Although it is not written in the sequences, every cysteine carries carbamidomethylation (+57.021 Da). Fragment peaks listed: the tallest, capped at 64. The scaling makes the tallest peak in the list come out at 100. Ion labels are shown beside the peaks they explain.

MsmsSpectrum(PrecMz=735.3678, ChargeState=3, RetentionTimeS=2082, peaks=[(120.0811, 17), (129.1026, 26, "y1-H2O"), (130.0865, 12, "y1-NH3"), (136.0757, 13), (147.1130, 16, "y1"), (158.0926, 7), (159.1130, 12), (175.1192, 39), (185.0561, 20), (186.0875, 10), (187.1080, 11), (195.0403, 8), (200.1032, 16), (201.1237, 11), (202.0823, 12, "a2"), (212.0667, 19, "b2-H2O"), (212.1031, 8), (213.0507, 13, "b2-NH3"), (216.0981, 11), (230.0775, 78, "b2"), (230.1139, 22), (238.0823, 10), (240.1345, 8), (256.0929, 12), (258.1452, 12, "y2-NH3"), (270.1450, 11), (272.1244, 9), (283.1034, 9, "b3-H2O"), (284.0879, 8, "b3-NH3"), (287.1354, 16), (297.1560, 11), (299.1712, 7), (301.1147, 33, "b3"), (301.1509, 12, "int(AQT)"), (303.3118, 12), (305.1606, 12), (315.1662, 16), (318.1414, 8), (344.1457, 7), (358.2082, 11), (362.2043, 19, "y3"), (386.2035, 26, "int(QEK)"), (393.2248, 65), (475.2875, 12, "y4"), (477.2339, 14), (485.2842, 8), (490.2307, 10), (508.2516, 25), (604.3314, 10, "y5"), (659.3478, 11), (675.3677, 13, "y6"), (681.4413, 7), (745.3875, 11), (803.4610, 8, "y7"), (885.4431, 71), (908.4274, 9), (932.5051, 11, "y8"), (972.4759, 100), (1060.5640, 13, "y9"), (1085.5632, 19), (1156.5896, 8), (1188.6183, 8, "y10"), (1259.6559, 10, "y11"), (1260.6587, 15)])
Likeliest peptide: DNAQTSVTQAQQEKAELSQK [0.99]
Modified residues: none; Chemical formula: C89H150N28O37; Monoisotopic mass: 2203.0717 Da; Error: +4.5 ppm; Share of listed intensity explained: 34%; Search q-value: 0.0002; Measured neutral mass: 2203.082 Da

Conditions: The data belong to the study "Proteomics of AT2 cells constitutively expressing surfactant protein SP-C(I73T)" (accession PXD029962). Sample: Mus musculus. Recorded for this sample: strain: C57BL/6J; material: isolated lung alveolar type 2 cells; genotype: Sftpc I73T knock-in (I73T/CreERT). Digested with trypsin. Spectra from Q Exactive HF, fragmentation method HCD.